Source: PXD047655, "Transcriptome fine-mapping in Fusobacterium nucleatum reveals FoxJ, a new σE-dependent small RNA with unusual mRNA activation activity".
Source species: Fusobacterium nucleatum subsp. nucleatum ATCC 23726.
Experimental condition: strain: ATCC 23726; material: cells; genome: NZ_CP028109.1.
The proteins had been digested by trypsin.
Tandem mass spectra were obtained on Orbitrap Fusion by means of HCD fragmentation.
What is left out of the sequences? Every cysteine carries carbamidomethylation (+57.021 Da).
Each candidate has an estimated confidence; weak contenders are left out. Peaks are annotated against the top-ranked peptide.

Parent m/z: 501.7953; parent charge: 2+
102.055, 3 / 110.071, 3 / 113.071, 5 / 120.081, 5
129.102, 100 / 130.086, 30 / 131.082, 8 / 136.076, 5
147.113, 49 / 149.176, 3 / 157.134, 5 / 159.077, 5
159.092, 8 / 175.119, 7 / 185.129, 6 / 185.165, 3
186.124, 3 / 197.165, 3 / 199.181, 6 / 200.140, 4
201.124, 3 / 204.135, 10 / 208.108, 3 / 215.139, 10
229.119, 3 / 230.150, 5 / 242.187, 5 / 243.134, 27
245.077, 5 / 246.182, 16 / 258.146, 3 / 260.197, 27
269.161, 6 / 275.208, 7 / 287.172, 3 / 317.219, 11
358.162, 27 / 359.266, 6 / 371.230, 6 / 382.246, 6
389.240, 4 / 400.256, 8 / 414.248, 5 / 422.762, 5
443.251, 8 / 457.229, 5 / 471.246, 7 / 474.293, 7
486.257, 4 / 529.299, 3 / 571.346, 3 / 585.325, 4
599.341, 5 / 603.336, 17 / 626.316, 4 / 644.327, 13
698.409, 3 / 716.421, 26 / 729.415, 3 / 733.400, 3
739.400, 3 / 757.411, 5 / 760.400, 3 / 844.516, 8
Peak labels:
m/z 147.113: y1+ +K
m/z 246.182: y2+ +V
m/z 359.266: y3+ +I
m/z 474.293: y4+ +D
m/z 603.336: y5+ +E
m/z 716.421: y6+ +I
m/z 844.516: y7+ +K
m/z 422.762: y7++
m/z 159.077: b2+ +GT
m/z 287.172: b3+ +K
m/z 400.256: b4+ +I
m/z 529.299: b5+ +E
m/z 644.327: b6+ +D
m/z 757.411: b7+ +I
m/z 129.102: y1-H2O+
m/z 130.086: y1-NH3+
m/z 585.325: y5-H2O+
m/z 698.409: y6-H2O+
m/z 414.248: y7-NH3++
m/z 269.161: b3-H2O+
m/z 382.246: b4-H2O+
m/z 626.316: b6-H2O+
m/z 739.400: b7-H2O+
m/z 131.082: a2+
m/z 729.415: a7+
m/z 358.162: internal IED
m/z 371.230: internal KIE
m/z 457.229: internal EDIV
m/z 471.246: internal IEDI
m/z 486.257: internal KIED
m/z 102.055: Imm-E
Assignment: GTKIEDIVK
Estimated confidence: very strong
Chemical formula: C44H79N11O15
Precursor error: +0.3 ppm
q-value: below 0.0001
Species: Fusobacterium nucleatum
Precursor neutral mass: 1001.576 Da
Order taken from the database: G1-T2